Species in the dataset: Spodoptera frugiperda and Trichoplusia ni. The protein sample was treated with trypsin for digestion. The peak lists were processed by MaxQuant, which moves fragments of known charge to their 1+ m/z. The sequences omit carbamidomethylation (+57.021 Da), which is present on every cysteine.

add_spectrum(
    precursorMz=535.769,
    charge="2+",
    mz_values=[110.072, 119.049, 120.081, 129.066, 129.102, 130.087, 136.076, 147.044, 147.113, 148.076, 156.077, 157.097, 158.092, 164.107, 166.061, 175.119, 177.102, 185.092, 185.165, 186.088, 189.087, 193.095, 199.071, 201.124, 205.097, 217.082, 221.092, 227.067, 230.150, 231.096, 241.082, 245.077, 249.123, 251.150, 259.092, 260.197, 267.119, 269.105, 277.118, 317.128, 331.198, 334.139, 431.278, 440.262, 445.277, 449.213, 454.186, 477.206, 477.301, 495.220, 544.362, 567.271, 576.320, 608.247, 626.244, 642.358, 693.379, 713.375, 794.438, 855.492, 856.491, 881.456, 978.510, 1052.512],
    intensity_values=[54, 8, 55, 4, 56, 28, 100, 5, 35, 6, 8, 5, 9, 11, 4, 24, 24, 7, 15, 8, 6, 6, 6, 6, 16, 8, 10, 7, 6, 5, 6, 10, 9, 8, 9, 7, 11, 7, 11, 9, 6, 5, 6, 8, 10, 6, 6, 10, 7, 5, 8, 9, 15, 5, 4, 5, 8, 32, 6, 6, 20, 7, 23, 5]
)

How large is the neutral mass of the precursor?
It comes to 1069.523 Da, via (m/z − 1.00728) × 2.

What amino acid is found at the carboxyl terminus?
K (lysine).

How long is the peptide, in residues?
9 amino acid residues.

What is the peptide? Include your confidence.
EDIHMANLK
Reliability: 0.99
Not ruled out: n/a

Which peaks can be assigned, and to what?
- 147.113: y1
- 260.197: y2
- 445.277: y4
- 576.320: y5
- 713.375: y6
- 245.077: b2
- 495.220: b4
- 129.102: y1-H2O
- 130.087: y1-NH3
- 227.067: b2-H2O
- 477.206: b4-H2O
- 608.247: b5-H2O
- 217.082: a2
- 317.128: int(MAN)
- 454.186: int(HMAN)
- 110.072: immonium H

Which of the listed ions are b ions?
b2 and b4.